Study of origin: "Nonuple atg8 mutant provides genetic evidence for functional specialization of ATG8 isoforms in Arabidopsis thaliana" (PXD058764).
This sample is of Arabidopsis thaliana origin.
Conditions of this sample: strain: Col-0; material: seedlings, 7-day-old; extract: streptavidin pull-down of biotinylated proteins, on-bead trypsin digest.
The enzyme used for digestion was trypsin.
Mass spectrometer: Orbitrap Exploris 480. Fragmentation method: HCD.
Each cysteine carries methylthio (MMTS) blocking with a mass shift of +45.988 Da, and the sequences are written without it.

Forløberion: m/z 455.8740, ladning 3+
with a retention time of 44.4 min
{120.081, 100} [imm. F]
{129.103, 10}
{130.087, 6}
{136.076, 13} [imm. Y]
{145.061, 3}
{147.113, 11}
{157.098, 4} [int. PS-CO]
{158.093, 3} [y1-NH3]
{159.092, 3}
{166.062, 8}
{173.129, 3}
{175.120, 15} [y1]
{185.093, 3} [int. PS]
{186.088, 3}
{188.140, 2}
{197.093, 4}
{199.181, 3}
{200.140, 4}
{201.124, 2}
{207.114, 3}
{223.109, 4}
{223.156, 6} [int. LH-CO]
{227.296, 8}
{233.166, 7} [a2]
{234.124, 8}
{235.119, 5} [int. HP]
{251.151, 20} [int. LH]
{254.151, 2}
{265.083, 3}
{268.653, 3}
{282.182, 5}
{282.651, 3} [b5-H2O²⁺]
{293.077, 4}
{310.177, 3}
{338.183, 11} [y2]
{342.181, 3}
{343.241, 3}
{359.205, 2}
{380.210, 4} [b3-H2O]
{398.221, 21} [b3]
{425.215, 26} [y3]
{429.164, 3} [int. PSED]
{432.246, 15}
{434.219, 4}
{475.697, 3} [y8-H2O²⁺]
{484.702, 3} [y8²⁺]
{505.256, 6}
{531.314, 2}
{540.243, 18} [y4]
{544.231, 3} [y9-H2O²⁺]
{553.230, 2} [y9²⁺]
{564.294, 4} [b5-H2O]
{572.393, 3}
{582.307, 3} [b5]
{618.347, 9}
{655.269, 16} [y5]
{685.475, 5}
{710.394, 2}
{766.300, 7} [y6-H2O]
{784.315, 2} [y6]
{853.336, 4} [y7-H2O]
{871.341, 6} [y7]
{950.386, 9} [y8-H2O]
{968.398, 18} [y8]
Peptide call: FLHPSEDDSYR
Match confidence: 99%
Molecular formula: C60H84N16O21 | Monoisotopic mass: 1364.5997 Da | Error: +0.3 ppm | Share of listed intensity explained: 69% | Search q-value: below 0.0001